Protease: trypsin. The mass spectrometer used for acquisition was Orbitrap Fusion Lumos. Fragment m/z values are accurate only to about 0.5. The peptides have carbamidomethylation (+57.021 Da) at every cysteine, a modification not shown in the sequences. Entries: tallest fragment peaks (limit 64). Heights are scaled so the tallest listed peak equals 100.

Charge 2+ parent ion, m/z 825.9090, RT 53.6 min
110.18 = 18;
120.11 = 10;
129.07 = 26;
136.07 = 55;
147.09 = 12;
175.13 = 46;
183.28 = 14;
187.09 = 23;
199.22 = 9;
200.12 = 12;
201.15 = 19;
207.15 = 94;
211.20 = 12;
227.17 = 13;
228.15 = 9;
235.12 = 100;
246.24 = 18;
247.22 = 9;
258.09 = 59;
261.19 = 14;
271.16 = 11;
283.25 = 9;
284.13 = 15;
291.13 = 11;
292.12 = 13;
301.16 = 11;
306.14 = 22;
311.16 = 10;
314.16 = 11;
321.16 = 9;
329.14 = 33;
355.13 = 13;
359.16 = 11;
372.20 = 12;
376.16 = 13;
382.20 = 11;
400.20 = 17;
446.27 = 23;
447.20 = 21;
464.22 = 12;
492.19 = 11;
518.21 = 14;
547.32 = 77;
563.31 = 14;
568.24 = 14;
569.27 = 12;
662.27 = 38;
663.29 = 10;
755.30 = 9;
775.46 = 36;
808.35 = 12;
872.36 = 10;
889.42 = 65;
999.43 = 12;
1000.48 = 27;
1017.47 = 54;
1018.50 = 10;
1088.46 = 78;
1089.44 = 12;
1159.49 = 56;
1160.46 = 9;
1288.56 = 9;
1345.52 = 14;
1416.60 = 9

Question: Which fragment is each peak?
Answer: 136.07 = immonium Y, 175.13 = y1, 207.15 = a2, 235.12 = b2, 246.24 = y2, 306.14 = b3, 359.16 = y3, 446.27 = y4, 464.22 = a5, 492.19 = b5, 547.32 = y5, 563.31 = b6, 662.27 = y6, 663.29 = y6+i, 775.46 = y7, 889.42 = y8, 1000.48 = y9-17, 1017.47 = y9, 1018.50 = y9+i, 1088.46 = y10, 1089.44 = y10+i, 1159.49 = y11, 1160.46 = y11+i, 1288.56 = y12, 1345.52 = y13, 1416.60 = y14

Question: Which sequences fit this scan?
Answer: AYAGEAAQNLDTSLAR, 0.99

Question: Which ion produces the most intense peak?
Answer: It is b2 at m/z 235.12: the first 2 residues (AY), charge 1+.

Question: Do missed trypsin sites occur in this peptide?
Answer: Zero missed sites.